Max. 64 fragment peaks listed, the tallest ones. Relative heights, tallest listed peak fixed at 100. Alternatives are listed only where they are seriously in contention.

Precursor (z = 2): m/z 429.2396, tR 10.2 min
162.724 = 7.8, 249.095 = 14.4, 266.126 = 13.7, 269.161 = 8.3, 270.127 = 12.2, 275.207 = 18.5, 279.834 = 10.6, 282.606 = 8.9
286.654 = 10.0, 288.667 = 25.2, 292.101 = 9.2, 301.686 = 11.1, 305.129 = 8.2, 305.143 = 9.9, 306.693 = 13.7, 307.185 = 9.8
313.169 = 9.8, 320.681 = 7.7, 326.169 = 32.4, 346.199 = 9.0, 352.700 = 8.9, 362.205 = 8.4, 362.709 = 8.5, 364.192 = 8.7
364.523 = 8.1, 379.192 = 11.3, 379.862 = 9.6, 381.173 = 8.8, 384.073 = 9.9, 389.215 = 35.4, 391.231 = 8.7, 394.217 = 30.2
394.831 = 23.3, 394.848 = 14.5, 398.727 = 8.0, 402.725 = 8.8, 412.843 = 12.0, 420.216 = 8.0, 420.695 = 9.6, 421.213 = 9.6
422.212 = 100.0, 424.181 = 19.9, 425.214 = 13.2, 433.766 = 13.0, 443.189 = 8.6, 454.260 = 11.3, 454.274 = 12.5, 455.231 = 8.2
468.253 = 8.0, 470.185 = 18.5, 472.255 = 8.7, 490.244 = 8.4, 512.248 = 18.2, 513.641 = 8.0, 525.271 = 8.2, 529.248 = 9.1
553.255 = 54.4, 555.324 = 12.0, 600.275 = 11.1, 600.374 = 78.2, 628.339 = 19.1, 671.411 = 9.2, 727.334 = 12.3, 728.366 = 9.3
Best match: (cam)-EAPIDKK (very low, 35%)
Observed mass: 856.465 Da
Labelled peaks: y2 = 275.207; y5 = 600.374; y6 = 671.411; b4 = 468.253

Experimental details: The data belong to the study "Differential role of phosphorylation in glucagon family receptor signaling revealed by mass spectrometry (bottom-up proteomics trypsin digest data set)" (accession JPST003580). The origin of the sample is Homo sapiens. The sample: strain: FreeStyle 293-F; material: cells; treatment: vehicle (DMSO); time: 10 min. Peptides were produced with trypsin as the protease.